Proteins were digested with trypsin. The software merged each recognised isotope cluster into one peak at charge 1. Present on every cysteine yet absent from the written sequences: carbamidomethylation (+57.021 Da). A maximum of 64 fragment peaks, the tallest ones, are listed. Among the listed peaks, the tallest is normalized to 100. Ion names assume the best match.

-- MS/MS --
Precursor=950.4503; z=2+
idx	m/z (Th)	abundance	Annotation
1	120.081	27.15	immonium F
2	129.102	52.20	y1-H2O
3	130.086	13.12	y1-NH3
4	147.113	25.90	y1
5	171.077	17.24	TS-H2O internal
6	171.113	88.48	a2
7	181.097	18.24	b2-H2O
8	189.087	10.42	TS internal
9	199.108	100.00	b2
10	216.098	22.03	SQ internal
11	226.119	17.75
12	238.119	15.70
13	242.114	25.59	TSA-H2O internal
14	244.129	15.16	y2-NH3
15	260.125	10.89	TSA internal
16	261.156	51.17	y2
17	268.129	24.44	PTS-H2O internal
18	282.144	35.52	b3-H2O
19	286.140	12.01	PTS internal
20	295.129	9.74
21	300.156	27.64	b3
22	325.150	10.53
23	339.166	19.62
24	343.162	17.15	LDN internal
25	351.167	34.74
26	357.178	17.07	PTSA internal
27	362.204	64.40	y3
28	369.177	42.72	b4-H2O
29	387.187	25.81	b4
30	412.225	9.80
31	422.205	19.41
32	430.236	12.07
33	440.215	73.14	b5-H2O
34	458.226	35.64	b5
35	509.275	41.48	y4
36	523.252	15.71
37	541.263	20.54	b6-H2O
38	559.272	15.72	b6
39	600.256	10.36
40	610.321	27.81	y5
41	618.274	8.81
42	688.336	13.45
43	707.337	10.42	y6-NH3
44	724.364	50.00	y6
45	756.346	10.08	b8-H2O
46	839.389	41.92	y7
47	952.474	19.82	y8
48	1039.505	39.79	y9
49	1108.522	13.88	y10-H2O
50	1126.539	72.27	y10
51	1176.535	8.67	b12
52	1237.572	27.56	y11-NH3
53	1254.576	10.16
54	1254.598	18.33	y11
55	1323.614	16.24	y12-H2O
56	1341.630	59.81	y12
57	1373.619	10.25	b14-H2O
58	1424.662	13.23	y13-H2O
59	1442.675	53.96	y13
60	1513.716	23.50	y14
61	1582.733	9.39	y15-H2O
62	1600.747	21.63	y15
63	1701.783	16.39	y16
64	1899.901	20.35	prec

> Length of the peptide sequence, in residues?
18 residues.

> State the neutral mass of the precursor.
M = (m/z − 1.00728) × 2 = 1898.886 Da.

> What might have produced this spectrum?
TPTSATSQSSLDNTFTNK
Match probability: 99%

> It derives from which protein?
E3 SUMO-protein ligase RanBP2 (LOC118263103, A0A9R0EG43, Spodoptera frugiperda), residues 2287 to 2304; number of other genes with the same peptide: 1.